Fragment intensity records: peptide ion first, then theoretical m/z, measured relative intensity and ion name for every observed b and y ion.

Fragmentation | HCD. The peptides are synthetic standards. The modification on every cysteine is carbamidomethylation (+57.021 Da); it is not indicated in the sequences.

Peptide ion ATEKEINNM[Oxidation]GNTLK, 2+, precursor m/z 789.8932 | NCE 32
147.113: 578 (y1)
173.092: 305 (b2)
260.197: 357 (y2)
302.135: 111 (b3)
361.245: 322 (y3)
430.230: 265 (b4)
475.287: 111 (y4)
532.309: 438 (y5)
559.272: 1000 (b5)
639.330: 647 (y11++)
660.298: 179 (b12++)
672.356: 608 (b6)
679.344: 197 (y6)
703.851: 239 (y12++)
754.375: 191 (y13++)
786.399: 186 (b7)
793.387: 396 (y7)
900.442: 100 (b8)
907.430: 883 (y8)
1020.514: 902 (y9)
1047.478: 70 (b9)
1149.557: 917 (y10)
1277.652: 159 (y11)
1319.590: 49 (b12)
1406.694: 84 (y12)
1432.674: 51 (b13)

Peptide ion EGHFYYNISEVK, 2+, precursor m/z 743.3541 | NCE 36
147.113: 472 (y1)
187.071: 5 (b2)
246.181: 438 (y2)
324.130: 1000 (b3)
375.224: 69 (y3)
456.188: 48 (b7++)
462.256: 354 (y4)
471.199: 269 (b4)
512.730: 9 (b8++)
556.246: 7 (b9++)
575.340: 93 (y5)
634.262: 194 (b5)
650.322: 40 (y10++)
678.833: 6 (y11++)
689.383: 102 (y6)
797.325: 132 (b6)
852.446: 136 (y7)
911.368: 225 (b7)
1015.509: 177 (y8)
1024.452: 57 (b8)
1111.484: 23 (b9)
1162.578: 135 (y9)
1240.527: 18 (b10)

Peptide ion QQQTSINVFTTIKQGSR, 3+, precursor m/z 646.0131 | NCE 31
175.119: 670 (y1)
257.124: 293 (b2)
288.167: 104 (y5++)
319.172: 260 (y3)
395.233: 148 (y7++)
445.756: 296 (y8++)
447.231: 408 (y4)
519.291: 424 (y9++)
568.825: 144 (y10++)
575.326: 660 (y5)
625.846: 646 (y11++)
682.388: 491 (y12++)
686.347: 101 (b6)
688.410: 313 (y6)
725.904: 645 (y13++)
745.404: 103 (b13++)
776.428: 497 (y14++)
789.458: 572 (y7)
840.457: 243 (y15++)
881.460: 309 (b16++)
890.505: 1000 (y8)
1037.574: 905 (y9)
1136.642: 148 (y10)
1250.685: 146 (y11)

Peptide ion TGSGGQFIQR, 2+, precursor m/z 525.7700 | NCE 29
159.076: 659 (b2)
175.119: 313 (y1)
246.108: 217 (b3)
303.130: 32 (b4)
303.178: 515 (y2)
346.198: 55 (y5++)
360.151: 16 (b5)
374.709: 30 (y6++)
403.219: 29 (y7++)
416.262: 467 (y3)
446.735: 150 (y8++)
475.246: 59 (y9++)
488.210: 38 (b6)
563.330: 869 (y4)
635.278: 30 (b7)
691.389: 388 (y5)
748.410: 505 (y6)
805.432: 1000 (y7)
876.421: 12 (b9)
892.464: 755 (y8)
949.485: 284 (y9)

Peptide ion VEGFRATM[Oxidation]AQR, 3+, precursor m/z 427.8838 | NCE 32
175.119: 355 (y1)
229.118: 271 (b2)
303.178: 39 (y2)
374.215: 139 (y3)
490.237: 38 (b9++)
521.250: 34 (y4)
527.267: 1000 (y9++)
591.788: 771 (y10++)
622.298: 74 (y5)
693.335: 92 (y6)

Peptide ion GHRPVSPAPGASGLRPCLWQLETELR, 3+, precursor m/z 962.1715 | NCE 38
175.119: 962 (y1)
195.088: 540 (b2)
288.203: 985 (y2)
351.189: 693 (b3)
401.720: 193 (b8++)
518.293: 322 (y4)
547.310: 111 (b5)
720.895: 234 (b15++)
760.420: 155 (y6)
802.432: 355 (b8)
956.506: 210 (b10)
999.018: 184 (b19++)
1063.047: 138 (b20++)
1074.558: 175 (y8)
1126.086: 159 (y20++)
1169.602: 294 (y21++)
1171.597: 148 (b13)
1187.642: 133 (y9)
1267.663: 1000 (y23++)
1299.156: 150 (b24++)
1347.673: 132 (y10)
1355.698: 124 (b25++)
1444.725: 516 (y11)

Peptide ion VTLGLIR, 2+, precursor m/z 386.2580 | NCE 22
175.119: 22 (y1)
201.123: 351 (b2)
286.200: 78 (y5++)
288.203: 31 (y2)
314.207: 3 (b3)
336.724: 43 (y6++)
371.229: 8 (b4)
401.287: 45 (y3)
458.309: 469 (y4)
484.313: 4 (b5)
571.393: 1000 (y5)
597.397: 2 (b6)
672.440: 363 (y6)

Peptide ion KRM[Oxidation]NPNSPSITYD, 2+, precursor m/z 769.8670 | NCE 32
297.108: 807 (y2)
398.156: 238 (y3)
422.708: 157 (b7++)
471.235: 201 (b8++)
514.751: 731 (b9++)
546.282: 316 (b4)
571.293: 1000 (b10++)
621.817: 971 (b11++)
695.325: 471 (y6)
703.348: 405 (b12++)
705.820: 605 (y12++)
757.377: 154 (b6)
844.409: 460 (b7)
993.452: 240 (y9)
1141.578: 409 (b10)
1242.626: 188 (b11)

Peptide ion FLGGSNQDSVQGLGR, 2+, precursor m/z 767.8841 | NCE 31
175.119: 139 (y1)
232.140: 446 (y2)
261.160: 272 (b2)
318.181: 126 (b3)
345.224: 61 (y3)
402.246: 594 (y4)
530.305: 433 (y5)
629.373: 146 (y6)
637.808: 94 (y13++)
694.350: 167 (y14++)
716.405: 420 (y7)
831.432: 621 (y8)
959.490: 236 (y9)
1073.533: 315 (y10)
1160.565: 239 (y11)
1217.587: 219 (y12)
1274.608: 1000 (y13)

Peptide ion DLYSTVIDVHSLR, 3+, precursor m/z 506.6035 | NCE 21
229.118: 338 (b2)
306.185: 48 (y5++)
392.182: 99 (b3)
420.240: 48 (y7++)
469.775: 169 (y8++)
479.214: 49 (b4)
512.294: 51 (y4)
520.298: 277 (y9++)
563.814: 602 (y10++)
611.362: 30 (y5)
645.346: 1000 (y11++)
726.389: 54 (y6)
839.473: 98 (y7)
938.542: 27 (y8)